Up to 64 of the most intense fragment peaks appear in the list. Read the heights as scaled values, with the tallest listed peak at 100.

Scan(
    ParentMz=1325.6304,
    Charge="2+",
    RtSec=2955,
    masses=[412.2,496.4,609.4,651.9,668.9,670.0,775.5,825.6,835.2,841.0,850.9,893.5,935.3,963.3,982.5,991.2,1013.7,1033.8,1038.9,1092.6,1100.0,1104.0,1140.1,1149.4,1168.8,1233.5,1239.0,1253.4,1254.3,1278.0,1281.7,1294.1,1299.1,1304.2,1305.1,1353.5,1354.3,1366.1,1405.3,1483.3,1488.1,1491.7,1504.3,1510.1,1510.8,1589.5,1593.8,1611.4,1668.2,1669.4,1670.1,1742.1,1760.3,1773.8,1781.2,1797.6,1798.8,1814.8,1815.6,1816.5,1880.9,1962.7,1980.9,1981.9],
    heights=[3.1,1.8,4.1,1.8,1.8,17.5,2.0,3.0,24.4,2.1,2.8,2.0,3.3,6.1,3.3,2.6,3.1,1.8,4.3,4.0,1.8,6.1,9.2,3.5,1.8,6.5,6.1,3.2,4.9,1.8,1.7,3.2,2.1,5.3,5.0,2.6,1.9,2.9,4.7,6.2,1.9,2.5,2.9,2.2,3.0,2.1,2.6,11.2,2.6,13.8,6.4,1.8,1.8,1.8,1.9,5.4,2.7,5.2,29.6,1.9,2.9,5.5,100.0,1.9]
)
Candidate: ALEEAGVPTISVEDVTGFPEMMDGR
Reliability: highly likely
Modified residues: none
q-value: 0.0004
Protein match: Bifunctional purine biosynthesis protein PurH (purH, A0A2T5III6)
Location: 37-61
Peak identities: 1140.1 y10, 1483.3 y13, 1669.4 y15, 1980.9 y18, 1233.5 y23^2, 670.0 b7, 1611.4 b16, 1815.6 b18, 1962.7 y18-H2O, 963.3 b10-H2O, 1149.4 b12-H2O, 1797.6 b18-H2O, 835.2 y7 or y15^2, 1798.8 b18-H2O isotope, 1816.5 b18 isotope, 1981.9 y18 isotope

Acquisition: The sample under study is from Trichococcus patagoniensis. Cells lysed by French press; 40 µg protein run briefly on SDS gel, Coomassie stained, reduced and carbamidomethylated, cut into 4 slices, in-gel trypsin digestion; nanoLC–LTQ-Orbitrap XL MS/MS. Sample details: strain: DSM 18806T; material: cells; treatment: growth at 30 °C; extract: French press lysate, in-gel tryptic digest; fraction: gel slice b. Proteolysis: trypsin. Ions fragmented via CID. Expect fragment mass errors of up to 0.5 m/z.